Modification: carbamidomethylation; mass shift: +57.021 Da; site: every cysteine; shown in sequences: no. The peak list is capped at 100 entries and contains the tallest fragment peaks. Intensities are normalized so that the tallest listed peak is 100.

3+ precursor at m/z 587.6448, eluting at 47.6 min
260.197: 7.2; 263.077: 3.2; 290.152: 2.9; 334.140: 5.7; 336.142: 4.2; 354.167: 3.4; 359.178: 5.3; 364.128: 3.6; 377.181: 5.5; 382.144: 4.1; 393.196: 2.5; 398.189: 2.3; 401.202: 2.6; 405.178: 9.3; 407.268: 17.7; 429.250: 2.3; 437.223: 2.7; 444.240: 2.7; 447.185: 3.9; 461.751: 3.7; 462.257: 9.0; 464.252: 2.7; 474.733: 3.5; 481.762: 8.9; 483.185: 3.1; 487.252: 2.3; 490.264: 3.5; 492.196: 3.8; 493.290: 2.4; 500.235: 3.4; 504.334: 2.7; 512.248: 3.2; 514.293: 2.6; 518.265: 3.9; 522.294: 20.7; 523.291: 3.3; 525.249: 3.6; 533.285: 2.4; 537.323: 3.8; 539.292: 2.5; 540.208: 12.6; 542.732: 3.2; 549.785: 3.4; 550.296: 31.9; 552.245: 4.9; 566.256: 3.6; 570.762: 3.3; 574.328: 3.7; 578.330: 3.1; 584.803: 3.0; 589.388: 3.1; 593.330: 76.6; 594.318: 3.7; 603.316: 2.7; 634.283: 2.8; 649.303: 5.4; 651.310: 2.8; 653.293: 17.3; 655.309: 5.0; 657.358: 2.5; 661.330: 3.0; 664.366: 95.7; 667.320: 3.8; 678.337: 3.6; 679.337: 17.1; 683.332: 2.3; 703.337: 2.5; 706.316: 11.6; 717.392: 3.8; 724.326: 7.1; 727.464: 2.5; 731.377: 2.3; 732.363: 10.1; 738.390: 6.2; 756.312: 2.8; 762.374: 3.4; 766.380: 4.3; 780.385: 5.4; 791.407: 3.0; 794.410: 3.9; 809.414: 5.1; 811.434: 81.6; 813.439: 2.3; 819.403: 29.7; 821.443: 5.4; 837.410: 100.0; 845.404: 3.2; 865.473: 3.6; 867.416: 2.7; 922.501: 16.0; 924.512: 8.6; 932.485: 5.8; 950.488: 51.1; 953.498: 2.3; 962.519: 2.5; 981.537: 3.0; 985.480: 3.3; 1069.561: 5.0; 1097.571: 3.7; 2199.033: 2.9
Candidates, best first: {"IAIHDETGLFAADFLK": "99%"}
Modified residues: none
Elemental formula: C82H125N19O24
Theoretical neutral mass: 1759.9145 Da
Intensity explained: 70%
Bonds covered: 11 of 15
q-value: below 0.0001
Precursor neutral mass: 1759.913 Da
Order taken from the database: I1-I3, H4-D5, L15-K16
Fragment matches: 260.197 y2, 290.152 int. FAA, 334.140 int. ADF, 401.202 int. ETGL, 405.178 int. FAAD, 407.268 y3, 483.185 int. HDET, 522.294 y4, 533.285 y10-NH3²⁺, 550.296 b5, 584.803 b11²⁺, 593.330 y5, 655.309 y12-NH3²⁺, 661.330 b6-H2O, 664.366 y6, 679.337 b6, 732.363 y13²⁺, 762.374 b7-H2O, 780.385 b7, 794.410 y7-NH3, 809.414 a8, 811.434 y7, 819.403 b8-H2O, 837.410 b8, 922.501 a9, 924.512 y8, 932.485 b9-H2O, 950.488 b9, 981.537 y9, 1069.561 a10, 1097.571 b10

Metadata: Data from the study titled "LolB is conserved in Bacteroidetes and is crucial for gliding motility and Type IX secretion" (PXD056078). Source organism: Flavobacterium johnsoniae. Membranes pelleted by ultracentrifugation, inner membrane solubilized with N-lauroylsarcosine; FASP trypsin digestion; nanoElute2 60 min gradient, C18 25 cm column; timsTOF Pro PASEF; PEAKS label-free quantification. Peptides were generated by digestion with trypsin. The peptides were measured on timsTOF Pro.